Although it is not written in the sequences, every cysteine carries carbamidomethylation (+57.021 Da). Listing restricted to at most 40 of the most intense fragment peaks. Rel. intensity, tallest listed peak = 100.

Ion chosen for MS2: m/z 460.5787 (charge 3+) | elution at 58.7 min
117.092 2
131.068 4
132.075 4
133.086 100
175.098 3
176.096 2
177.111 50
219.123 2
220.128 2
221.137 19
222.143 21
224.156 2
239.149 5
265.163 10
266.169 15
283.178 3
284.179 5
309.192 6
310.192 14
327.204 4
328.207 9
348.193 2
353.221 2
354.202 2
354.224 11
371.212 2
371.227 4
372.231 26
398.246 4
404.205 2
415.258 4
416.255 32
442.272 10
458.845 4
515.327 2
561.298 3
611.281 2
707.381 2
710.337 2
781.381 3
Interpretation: EALITAGYNVSNK, 0.90
Formula: C60H98N16O21; Theoretical neutral mass: 1378.7092 Da; Matched intensity: 2%; Bonds covered: 3 of 12; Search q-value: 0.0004; From protein: Calpain-B (D915_000674, A0A4E0RJT9); Protein positions: 683-695; Taxon: Fasciola hepatica; Precursor neutral mass: 1378.714 Da; Order not fixed by the main ion series: E1-A6, G7-Y8, N9-V10, S11-K13
Assignments: y3 = 348.193; y5 = 561.298; y7 = 781.381

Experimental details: Sample: Fasciola hepatica. The protease used was trypsin.